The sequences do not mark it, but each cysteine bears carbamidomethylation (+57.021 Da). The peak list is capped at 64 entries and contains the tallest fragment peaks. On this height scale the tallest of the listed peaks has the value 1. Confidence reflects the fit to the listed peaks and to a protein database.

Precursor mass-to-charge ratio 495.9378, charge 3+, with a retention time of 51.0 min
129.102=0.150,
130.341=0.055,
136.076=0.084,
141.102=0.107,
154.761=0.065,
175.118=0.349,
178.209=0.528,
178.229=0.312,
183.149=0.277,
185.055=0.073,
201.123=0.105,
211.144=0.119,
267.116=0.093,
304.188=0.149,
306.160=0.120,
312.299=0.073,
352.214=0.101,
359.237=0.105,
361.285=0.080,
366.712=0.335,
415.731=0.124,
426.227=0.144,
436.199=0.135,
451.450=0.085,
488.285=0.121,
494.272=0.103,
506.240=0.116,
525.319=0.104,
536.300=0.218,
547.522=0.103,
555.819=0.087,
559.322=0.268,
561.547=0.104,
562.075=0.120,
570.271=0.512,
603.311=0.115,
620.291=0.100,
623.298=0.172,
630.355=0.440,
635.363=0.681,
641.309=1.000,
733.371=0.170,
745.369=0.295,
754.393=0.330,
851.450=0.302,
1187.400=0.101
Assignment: K(+114.04)HGVVPLATYMR (99%)
Modified residues: a diglycine remnant of ubiquitin on K1 | Chemical formula: C66H108N20O17S | Theoretical neutral mass: 1484.7922 Da | Error: -0.4 ppm | Bond coverage: 7 of 11 | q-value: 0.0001 | Protein: Large ribosomal subunit protein eL21 (RPL21, P46778) | Location: 21-32 | Organism: Homo sapiens | Precursor neutral mass: 1484.792 Da | Order not shown by the fragments: K1-V4, T9-Y10
Peaks accounted for:
- Y immonium, 136.076
- y1+, 175.118
- PL-CO internal, 183.149
- PL internal, 211.144
- y2+, 306.160
- a2+, 352.214
- b6++, 366.712
- y7++, 426.227
- b4+, 536.300
- y4+, 570.271
- y5-H2O+, 623.298
- b5+, 635.363
- y5+, 641.309
- y6+, 754.393
- y7+, 851.450

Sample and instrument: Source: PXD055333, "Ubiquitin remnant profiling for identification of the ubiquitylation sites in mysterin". Species of origin: Homo sapiens. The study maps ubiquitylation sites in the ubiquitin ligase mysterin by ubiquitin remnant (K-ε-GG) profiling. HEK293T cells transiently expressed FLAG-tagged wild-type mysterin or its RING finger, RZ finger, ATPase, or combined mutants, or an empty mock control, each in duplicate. The proteins had been digested by trypsin. Instrument and fragmentation method: Orbitrap Fusion Lumos, HCD.